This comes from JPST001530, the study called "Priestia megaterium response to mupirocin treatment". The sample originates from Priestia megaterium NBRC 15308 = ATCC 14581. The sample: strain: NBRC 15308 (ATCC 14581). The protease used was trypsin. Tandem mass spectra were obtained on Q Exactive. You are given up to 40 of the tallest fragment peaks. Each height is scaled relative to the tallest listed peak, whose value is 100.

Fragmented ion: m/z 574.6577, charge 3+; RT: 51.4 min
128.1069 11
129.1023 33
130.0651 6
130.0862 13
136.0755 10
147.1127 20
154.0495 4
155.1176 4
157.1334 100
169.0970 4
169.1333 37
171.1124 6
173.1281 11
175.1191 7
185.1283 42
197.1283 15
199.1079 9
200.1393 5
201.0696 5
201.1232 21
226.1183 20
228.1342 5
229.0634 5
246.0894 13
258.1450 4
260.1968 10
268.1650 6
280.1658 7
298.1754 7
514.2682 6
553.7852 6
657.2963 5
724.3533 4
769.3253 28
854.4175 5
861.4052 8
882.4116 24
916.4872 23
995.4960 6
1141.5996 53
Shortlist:
  AIVTPVPQYENHIIK (90%)
Calculated mass: 1720.9512 Da | Precursor error: +0.0 ppm | Intensity explained: 78% | From protein: Deoxyribonucleoside regulator (deoR, A0A0B6AT69) | Residues: 77-91 | Species: Priestia megaterium | Order not fixed by the main ion series: A1-I2, V3-V6, P7-Q8, Y9-I13
Annotation: 157.1334 (a2), 1141.5996 (y9), 185.1283 (b2), 169.1333 (PV-CO internal), 129.1023 (y1-H2O), 769.3253 (PQYENH internal), 916.4872 (y7), 201.1232 (VT internal), 147.1127 (y1), 226.1183 (PQ internal), 197.1283 (PV internal), 130.0862 (y1-NH3), 173.1281 (VT-CO internal), 136.0755 (Imm-Y), 260.1968 (y2), 199.1079 (TP internal), 280.1658 (VTP-H2O internal), 298.1754 (VTP internal), 171.1124 (TP-CO internal), 514.2682 (y8-NH3^2)